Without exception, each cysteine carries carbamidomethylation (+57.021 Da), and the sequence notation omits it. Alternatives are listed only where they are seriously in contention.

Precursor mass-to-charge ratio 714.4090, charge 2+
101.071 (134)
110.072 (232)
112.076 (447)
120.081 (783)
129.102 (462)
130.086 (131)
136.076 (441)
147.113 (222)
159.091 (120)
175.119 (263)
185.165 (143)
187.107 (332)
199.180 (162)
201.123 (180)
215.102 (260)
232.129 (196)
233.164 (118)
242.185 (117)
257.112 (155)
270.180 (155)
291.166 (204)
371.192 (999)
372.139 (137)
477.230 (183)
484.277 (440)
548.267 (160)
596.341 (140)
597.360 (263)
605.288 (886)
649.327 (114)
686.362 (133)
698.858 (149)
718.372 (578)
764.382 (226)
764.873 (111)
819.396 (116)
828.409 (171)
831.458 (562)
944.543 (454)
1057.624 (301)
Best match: DVK[Formyl]LLLLGAGESGK
Estimated probability: 80%
Lower-ranked matches: [Formyl]-DVKLLLLGAGESGK [5%]
Positional isomers that this scan does not fully resolve.
Protein match: Guanine nucleotide-binding protein G(o) subunit alpha (Gnao1, P18872)
Residues: 33-46
Neutral mass: 1426.803 Da
Identified fragments for the leading candidate:
- y1-H2O, 129.102
- y1-NH3, 130.086
- y1, 147.113
- a2, 187.107
- b2, 215.102
- internal K[Formyl]L-CO, 242.185
- internal K[Formyl]L, 270.180
- y3, 291.166
- b3, 371.192
- y5, 477.230
- b4, 484.277
- y6, 548.267
- b5, 597.360
- y7, 605.288
- y8, 718.372
- y9, 831.458
- y10, 944.543
- y11, 1057.624

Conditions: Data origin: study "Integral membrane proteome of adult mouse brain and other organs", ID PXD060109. Taxon: Mus musculus. The sample: genotype: wild type; material: forebrain; extract: integral membrane fraction (carbonate-extracted); time: adult. The digestion used trypsin.